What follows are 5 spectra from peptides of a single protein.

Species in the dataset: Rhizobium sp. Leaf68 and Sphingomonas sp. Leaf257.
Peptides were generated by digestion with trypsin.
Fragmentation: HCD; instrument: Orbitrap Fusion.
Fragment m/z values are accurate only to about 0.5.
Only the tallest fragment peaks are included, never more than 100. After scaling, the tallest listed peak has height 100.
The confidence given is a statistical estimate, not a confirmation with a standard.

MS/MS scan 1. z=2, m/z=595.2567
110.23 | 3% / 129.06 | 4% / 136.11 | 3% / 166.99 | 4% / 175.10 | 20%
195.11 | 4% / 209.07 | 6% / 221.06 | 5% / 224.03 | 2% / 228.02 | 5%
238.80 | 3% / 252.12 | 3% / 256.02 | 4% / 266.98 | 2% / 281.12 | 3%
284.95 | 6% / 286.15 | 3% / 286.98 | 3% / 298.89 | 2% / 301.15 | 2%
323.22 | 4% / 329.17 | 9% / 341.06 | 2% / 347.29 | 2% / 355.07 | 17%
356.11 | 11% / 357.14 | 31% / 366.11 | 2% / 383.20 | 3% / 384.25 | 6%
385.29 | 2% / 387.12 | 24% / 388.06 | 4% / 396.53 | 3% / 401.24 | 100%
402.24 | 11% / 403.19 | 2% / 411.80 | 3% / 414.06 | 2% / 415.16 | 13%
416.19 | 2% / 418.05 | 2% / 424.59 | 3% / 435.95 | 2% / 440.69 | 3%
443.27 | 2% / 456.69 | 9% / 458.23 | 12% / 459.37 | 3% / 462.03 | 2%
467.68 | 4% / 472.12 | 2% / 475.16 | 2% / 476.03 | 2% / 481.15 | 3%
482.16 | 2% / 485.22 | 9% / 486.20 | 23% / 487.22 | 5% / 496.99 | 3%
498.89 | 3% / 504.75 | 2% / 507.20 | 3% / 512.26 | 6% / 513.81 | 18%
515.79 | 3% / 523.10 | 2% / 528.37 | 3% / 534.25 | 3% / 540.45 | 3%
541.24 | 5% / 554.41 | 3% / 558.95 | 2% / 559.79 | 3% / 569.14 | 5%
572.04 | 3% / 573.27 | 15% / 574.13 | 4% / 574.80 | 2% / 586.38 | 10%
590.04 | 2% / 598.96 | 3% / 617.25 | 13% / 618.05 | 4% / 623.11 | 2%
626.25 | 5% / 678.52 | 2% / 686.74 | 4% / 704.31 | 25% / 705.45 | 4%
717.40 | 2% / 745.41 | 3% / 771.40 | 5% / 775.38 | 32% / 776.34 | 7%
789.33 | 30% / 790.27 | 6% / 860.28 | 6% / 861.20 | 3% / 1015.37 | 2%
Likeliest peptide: YGGHAMGDPER (prob. 99%)
Labelled peaks:
175.10,y1
401.24,y3
573.27,y5
704.31,y6
775.38,y7
456.69,y8^2+
485.22,y9^2+
513.81,y10^2+
221.06,b2
415.16,b4
486.20,b5
617.25,b6
789.33,b8
1015.37,b10
383.20,y3-18
387.12,a4
458.23,a5
586.38,p-18^2+
402.24,y3 iso1
416.19,b4 iso1
487.22,b5 iso1
574.13,y5 iso1
618.05,b6 iso1
705.45,y6 iso1
776.34,y7 iso1
790.27,b8 iso1

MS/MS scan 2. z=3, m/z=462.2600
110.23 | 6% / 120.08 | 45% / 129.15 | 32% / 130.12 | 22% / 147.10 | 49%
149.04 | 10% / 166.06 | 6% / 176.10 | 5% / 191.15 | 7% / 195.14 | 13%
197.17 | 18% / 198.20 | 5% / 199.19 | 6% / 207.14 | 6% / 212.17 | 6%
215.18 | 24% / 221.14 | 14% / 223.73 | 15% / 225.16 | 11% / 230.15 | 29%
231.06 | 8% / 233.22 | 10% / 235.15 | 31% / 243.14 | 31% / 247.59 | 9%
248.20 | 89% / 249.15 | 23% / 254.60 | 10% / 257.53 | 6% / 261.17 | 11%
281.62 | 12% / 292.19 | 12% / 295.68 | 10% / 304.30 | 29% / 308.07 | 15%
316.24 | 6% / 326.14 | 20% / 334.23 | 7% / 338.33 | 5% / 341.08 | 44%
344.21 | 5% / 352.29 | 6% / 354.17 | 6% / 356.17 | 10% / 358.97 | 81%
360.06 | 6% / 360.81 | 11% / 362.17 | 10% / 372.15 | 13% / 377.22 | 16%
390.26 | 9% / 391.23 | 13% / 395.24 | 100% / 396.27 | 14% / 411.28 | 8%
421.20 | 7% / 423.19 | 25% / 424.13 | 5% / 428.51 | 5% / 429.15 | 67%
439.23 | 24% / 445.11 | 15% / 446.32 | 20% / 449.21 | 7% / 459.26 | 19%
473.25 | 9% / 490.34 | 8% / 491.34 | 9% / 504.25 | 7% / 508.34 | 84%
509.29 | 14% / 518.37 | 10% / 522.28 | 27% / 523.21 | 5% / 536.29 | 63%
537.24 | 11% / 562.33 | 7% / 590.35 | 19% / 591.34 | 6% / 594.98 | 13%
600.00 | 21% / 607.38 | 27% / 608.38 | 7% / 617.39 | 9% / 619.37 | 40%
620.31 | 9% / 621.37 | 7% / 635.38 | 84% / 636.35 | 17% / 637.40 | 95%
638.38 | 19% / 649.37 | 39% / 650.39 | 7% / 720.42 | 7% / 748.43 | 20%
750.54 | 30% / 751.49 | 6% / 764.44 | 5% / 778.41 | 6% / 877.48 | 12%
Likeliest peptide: VPHGMLLEIFTK (prob. 99%)
Labelled peaks:
147.10,y1
248.20,y2
395.24,y3
508.34,y4
637.40,y5
750.54,y6
594.98,y10^2+
197.17,b2
334.23,b3
391.23,b4
522.28,b5
635.38,b6
748.43,b7
877.48,b8
439.23,b8^2+
129.15,y1-18
230.15,y2-18
377.22,y3-18
490.34,y4-18
491.34,y4-17
316.24,b3-18
504.25,b5-18
617.39,b6-18
110.23,Imm-H
120.08,Imm-F
396.27,y3 iso1
509.29,y4 iso1
523.21,b5 iso1
636.35,b6 iso1
638.38,y5 iso1
751.49,y6 iso1

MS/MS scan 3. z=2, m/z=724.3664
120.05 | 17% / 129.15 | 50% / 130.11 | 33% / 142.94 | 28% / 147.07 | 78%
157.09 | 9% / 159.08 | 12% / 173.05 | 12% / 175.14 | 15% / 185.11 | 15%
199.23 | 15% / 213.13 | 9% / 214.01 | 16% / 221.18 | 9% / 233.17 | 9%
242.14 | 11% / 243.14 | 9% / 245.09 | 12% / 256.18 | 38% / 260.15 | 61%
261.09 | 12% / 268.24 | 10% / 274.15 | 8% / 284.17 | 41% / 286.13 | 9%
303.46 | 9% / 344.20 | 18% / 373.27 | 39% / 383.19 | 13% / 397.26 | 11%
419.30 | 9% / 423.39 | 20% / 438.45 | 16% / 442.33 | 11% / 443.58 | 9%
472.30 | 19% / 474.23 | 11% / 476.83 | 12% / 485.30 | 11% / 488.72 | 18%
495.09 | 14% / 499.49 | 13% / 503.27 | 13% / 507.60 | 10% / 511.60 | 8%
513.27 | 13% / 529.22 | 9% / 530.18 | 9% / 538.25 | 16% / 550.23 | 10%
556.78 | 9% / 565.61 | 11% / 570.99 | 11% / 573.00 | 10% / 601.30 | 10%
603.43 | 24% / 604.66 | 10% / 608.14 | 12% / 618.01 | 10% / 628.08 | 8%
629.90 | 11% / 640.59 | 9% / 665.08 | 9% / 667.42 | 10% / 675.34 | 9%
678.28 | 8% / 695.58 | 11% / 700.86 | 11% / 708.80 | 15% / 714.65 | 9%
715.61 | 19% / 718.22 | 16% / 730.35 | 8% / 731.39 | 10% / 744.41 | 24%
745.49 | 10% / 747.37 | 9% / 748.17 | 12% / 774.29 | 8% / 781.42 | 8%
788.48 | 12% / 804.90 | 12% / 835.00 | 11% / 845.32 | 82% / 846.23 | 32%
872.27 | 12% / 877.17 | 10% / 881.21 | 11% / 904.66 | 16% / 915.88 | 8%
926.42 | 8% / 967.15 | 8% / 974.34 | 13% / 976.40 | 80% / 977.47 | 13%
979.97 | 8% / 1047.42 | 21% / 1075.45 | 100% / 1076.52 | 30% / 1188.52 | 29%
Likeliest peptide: (-17.03)-QRDFAEDMVLLK (prob. 99%)
Labelled peaks:
147.07,y1
260.15,y2
373.27,y3
472.30,y4
603.43,y5
268.24,b2
383.19,b3
530.18,b4
601.30,b5
730.35,b6
845.32,b7
976.40,b8
1075.45,b9
1188.52,b10
129.15,y1-18
242.14,y2-18
513.27,b4-17
715.61,p-18^2+
120.05,Imm-F
846.23,b7 iso1
977.47,b8 iso1
1076.52,b9 iso1

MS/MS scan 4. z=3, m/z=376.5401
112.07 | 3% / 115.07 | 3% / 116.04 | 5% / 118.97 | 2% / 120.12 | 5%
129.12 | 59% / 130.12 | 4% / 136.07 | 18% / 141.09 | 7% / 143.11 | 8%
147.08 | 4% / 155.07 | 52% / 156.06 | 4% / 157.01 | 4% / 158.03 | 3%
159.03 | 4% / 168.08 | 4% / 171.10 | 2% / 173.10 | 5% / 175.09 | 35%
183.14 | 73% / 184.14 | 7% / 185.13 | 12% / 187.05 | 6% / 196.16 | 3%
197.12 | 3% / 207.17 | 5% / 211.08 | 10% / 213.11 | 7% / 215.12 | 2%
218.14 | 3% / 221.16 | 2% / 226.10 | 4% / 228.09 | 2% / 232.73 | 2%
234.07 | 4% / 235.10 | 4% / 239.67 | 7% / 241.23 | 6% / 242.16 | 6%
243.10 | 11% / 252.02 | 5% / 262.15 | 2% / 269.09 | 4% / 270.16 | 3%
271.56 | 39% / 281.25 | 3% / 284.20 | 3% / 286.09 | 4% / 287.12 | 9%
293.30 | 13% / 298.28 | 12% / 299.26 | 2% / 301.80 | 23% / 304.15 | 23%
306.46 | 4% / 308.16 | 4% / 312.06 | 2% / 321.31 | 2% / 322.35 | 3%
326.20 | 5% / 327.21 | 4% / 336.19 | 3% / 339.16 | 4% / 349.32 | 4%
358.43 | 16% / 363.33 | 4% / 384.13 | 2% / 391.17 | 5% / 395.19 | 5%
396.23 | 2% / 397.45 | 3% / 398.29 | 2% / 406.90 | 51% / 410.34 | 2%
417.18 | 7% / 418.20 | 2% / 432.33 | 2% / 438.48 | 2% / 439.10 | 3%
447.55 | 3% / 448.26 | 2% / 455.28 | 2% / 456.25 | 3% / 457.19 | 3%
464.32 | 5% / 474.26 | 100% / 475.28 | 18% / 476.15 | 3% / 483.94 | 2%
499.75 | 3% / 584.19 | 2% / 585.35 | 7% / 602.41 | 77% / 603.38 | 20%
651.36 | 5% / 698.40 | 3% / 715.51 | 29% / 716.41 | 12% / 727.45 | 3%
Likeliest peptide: EADPLKGIER (prob. 99%)
Labelled peaks:
175.09,y1
304.15,y2
474.26,y4
602.41,y5
301.80,y5^2+
715.51,y6
358.43,y6^2+
406.90,y7^2+
271.56,y7^3+
287.12,y2-17
183.14,b2-18
173.10,a2
475.28,y4 iso1
603.38,y5 iso1
716.41,y6 iso1

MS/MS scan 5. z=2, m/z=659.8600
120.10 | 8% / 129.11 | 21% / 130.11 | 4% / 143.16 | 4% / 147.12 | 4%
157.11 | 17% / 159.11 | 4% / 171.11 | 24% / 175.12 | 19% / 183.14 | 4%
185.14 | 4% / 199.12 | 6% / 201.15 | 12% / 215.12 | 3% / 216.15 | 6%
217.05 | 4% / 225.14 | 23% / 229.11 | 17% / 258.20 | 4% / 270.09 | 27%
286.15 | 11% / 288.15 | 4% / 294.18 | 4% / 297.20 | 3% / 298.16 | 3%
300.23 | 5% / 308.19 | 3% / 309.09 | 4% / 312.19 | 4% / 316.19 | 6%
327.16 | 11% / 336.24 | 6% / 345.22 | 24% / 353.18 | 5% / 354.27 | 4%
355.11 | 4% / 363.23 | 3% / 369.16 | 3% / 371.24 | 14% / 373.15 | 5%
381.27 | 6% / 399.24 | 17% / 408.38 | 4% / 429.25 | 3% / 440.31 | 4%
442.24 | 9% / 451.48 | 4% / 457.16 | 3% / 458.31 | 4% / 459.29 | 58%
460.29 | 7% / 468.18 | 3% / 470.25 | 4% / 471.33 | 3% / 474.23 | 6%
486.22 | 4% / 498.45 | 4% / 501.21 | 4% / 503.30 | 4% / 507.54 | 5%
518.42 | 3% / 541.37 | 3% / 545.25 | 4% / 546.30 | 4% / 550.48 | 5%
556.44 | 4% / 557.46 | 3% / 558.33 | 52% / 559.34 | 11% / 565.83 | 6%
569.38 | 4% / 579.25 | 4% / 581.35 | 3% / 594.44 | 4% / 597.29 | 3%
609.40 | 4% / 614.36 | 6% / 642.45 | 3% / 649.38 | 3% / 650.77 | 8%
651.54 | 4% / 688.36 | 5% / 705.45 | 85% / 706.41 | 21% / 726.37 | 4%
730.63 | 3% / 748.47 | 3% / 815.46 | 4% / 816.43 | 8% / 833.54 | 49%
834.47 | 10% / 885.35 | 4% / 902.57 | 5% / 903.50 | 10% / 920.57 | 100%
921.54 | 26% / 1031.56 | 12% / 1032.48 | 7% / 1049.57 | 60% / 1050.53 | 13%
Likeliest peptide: LGVESQFVNGLR (prob. 99%)
Labelled peaks:
175.12,y1
288.15,y2
345.22,y3
459.29,y4
558.33,y5
705.45,y6
833.54,y7
920.57,y8
1049.57,y9
171.11,b2
270.09,b3
399.24,b4
486.22,b5
614.36,b6
1031.56,b10
157.11,y1-18
327.16,y3-18
442.24,y4-17
541.37,y5-17
688.36,y6-17
816.43,y7-17
902.57,y8-18
903.50,y8-17
381.27,b4-18
468.18,b5-18
597.29,b6-17
143.16,a2
371.24,a4
458.31,a5
120.10,Imm-F
460.29,y4 iso1
559.34,y5 iso1
706.41,y6 iso1
834.47,y7 iso1
921.54,y8 iso1
1050.53,y9 iso1

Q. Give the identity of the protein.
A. Acetylglutamate kinase (argB, A0A7Y7QUV2, Sphingomonas sanguinis).

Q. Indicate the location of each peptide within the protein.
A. YGGHAMGDPER (36-46), QRDFAEDMVLLK (47-58), LGVESQFVNGLR (81-92), EADPLKGIER (145-154), VPHGMLLEIFTK (279-290).

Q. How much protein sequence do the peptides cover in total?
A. Covered: 57 of 299 residues = 19%.